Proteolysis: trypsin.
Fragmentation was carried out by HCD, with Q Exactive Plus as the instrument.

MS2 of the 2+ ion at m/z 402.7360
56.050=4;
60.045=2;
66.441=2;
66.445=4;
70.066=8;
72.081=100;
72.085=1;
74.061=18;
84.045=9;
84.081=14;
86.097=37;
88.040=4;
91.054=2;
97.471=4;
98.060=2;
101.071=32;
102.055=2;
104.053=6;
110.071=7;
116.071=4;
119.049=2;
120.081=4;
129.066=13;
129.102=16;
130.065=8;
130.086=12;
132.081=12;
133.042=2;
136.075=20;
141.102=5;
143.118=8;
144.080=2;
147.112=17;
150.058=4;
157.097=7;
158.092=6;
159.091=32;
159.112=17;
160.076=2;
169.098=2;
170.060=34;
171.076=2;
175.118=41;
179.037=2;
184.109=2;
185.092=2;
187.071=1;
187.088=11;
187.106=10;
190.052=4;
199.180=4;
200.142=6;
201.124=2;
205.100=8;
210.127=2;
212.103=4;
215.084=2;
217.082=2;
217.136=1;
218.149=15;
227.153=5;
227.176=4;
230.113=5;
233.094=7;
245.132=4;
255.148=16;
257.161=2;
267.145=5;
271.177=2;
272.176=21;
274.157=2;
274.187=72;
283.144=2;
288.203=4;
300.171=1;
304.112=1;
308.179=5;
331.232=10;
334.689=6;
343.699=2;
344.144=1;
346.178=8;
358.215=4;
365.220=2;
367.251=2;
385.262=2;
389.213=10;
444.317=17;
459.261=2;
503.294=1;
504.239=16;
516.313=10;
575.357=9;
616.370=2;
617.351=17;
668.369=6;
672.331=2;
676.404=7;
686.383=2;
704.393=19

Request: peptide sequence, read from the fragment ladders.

Precursor m/z = 402.7360, charge = 2+, neutral mass = 803.457 Da.

y ions in order from the C-terminus, measured from water plus a proton (19.018):
y1 147.112: +128.094 = K
y2 218.149: +71.037 = A
y3 331.232: +113.083 = L/I
y4 444.317: +113.085 = L/I
y5 575.357: +131.040 = M
y6 676.404: +101.047 = T
What remains between the final y ion and the whole peptide (MH+)? 128.06 = possibly Q, or A + G (order not shown)

Stepping through the b ions from the N-terminus, beginning from a proton (1.007):
b(n) 129.066: +128.059 = possibly Q, or A + G (order not shown)
b(n) 230.113: +101.047 = T

From these steps alone: {128.059}TMLLAK. Read L as L or I.

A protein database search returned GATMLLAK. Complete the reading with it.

GA weighs 128.059, for the gap of 128.059.
Total: 803.458 Da calculated, 803.457 Da from the precursor.

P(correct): 99%
Peak labels:
86.097  immonium L/I
101.071  a2
74.061  immonium T
444.317  y4
147.112  y1
129.102  y1-18
218.149  y2
84.081  immonium K-17
129.066  b2
130.086  y1-17
331.232  y3
575.357  y5
346.178  int(TML)
676.404  y6
104.053  immonium M
230.113  b3
358.215  int(MLL)
212.103  b3-18
201.124  y2-17
459.261  int(TMLL)
365.220  y7-18^2